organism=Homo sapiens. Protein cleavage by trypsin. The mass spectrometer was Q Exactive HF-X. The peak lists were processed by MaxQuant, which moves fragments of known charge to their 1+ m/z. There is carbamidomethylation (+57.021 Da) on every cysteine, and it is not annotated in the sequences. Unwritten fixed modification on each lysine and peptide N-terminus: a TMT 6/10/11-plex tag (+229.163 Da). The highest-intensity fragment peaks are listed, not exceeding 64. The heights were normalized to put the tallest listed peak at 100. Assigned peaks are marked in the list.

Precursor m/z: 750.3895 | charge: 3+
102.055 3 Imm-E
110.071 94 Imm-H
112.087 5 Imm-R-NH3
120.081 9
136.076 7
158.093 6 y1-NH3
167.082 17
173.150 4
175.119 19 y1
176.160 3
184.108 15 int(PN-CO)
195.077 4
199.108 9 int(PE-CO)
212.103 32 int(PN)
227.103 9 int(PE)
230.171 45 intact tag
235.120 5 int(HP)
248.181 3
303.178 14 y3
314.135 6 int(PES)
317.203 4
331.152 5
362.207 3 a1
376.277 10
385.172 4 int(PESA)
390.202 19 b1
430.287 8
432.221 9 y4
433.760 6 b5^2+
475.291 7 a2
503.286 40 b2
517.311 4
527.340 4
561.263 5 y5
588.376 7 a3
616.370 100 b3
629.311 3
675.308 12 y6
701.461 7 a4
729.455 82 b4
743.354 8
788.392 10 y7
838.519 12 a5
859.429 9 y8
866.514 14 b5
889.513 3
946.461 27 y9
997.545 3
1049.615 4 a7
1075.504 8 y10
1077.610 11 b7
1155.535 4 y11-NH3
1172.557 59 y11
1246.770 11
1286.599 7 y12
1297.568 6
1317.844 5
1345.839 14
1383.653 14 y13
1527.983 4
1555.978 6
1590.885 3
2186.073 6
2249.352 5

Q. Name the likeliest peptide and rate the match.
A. CLLIHPNPESALNEEAGR
Confidence: 0.99

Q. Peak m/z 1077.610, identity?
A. Ion: b7. m/z: 1077.610. Corresponds to the first 7 residues (CLLIHPN), charge 1+.